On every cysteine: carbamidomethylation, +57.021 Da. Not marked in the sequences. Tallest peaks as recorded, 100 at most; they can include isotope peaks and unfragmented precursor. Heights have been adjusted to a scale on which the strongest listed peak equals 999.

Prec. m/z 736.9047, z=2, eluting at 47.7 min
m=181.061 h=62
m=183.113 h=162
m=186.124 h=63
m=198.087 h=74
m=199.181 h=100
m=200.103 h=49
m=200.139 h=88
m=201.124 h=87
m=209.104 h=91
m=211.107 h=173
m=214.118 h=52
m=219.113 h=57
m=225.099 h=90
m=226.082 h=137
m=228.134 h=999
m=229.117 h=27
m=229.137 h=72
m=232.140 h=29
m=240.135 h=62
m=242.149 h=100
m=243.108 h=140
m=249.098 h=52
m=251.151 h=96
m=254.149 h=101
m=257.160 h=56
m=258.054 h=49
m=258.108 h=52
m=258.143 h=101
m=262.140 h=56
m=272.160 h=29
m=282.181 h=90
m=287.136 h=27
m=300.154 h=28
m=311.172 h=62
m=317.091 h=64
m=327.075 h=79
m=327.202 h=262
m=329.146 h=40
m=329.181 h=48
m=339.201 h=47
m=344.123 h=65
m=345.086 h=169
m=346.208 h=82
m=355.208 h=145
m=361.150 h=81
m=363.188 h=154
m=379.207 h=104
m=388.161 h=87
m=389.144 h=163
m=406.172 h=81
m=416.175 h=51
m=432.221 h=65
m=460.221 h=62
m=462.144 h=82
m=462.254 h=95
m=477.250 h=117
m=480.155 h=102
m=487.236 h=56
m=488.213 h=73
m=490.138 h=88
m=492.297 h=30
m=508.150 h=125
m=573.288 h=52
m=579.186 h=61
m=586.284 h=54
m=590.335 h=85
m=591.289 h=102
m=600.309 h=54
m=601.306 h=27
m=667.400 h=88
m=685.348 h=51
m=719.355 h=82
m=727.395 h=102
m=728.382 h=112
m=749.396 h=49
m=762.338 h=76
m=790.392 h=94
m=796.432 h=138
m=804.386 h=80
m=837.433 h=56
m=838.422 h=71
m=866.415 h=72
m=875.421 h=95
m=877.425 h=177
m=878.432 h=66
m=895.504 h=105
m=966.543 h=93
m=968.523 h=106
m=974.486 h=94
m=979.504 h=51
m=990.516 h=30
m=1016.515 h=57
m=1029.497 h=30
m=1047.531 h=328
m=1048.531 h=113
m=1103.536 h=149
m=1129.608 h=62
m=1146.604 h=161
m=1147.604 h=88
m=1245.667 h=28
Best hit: LNVVGLSAQEVTDK
Estimated confidence: very strong
Formula: C63H109N17O23 | Calculated mass: 1471.7882 Da | Matched intensity: 39% | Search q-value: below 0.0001 | Source protein: (d)CMP kinase (LMXM_25_2020, E9AXT4) | Position in protein: 77-90 | Taxon: Leishmania mexicana | Measured neutral mass: 1471.795 Da | Order taken from the database: L1-N2, Q9-E10, D13-K14
Fragment ions:
a2 200.139
b2-17 211.107
b2 228.134
b2 13C 229.137
internal-GLS-18 240.135
internal-LSA-18 254.149
internal-GLS 258.143
y2 262.140
internal-LSA 272.160
internal-SAQ 287.136
b3 327.202
internal-AQE 329.146
internal-GLSA 329.181
y3 363.188
internal-SAQE 416.175
y4 462.254
y5-18 573.288
y6 719.355
precursor-17^2 728.382
y7 790.392
y8 877.425
y8 13C 878.432
y9 990.516
y10 1047.531
y10 13C 1048.531
y11 1146.604
y11 13C 1147.604
y12 1245.667

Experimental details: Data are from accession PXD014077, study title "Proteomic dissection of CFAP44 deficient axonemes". The sample was taken from Leishmania mexicana MHOM/GT/2001/U1103. The sample: strain: MHOM/GT/2001/U1103 Cas9 T7; material: flagellar skeletons (axonemes) of promastigotes; genotype: parental (Cas9 T7); extract: detergent- and salt-insoluble flagellar skeleton fraction. Proteins were cut into peptides with trypsin. Instrument used: Q Exactive. Fragmentation used: HCD.